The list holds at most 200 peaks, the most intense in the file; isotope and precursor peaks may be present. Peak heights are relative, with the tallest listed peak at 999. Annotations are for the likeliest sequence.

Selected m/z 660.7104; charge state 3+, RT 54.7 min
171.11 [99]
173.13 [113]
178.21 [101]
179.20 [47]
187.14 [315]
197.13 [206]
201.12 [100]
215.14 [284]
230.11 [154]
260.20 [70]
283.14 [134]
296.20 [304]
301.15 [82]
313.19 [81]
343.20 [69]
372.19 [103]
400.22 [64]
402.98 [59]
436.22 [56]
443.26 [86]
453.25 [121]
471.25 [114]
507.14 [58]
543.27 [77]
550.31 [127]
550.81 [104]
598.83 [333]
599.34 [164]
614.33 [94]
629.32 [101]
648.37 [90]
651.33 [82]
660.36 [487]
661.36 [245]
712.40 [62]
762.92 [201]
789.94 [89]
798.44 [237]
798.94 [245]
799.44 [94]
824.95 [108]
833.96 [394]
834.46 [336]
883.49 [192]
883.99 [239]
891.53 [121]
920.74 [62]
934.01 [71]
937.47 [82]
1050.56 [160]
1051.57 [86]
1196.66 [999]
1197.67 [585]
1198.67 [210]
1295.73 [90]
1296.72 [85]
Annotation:
171.11: int(VA)
173.13: int(TV-CO)
187.14: a2
197.13: b2-H2O
201.12: int(TV)
215.14: b2
230.11: int(TQ)
260.20: y2
283.14: int(ATQ-H2O)
296.20: b3-H2O
301.15: int(ATQ)
343.20: int(TVAA)
372.19: int(AATQ)
400.22: int(ATQV)
550.31: y9++
550.81: y9++ isotope
598.83: y10++
599.34: y10++ isotope
648.37: y11++
712.40: y12++
762.92: y13++
798.44: y14++
798.94: y14++ isotope
799.44: y14++ 2nd isotope
824.95: y15-H2O++
833.96: y15++
834.46: y15++ isotope
883.49: y16++
883.99: y16++ isotope
934.01: y17++
1196.66: y10
1197.67: y10 isotope
1198.67: y10 2nd isotope
1295.73: y11
1296.72: y11 isotope
Candidate sequences: {"LTVAATQVPHAEILEFIK": 0.99}
Mass error: +0.1 ppm
Bonds covered: 10 of 17
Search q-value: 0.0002
Protein: Lipoprotein (MSMEG_3058, A0QWT6)
Position in protein: 45-62
Species: Mycolicibacterium smegmatis
Measured neutral mass: 1979.109 Da

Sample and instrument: The sample originates from Mycolicibacterium smegmatis. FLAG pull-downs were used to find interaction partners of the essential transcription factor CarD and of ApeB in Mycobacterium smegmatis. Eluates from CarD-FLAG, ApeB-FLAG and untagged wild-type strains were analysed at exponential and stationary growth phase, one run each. Enzyme used for proteolysis: trypsin. Data were collected with HCD fragmentation on Orbitrap Fusion Lumos.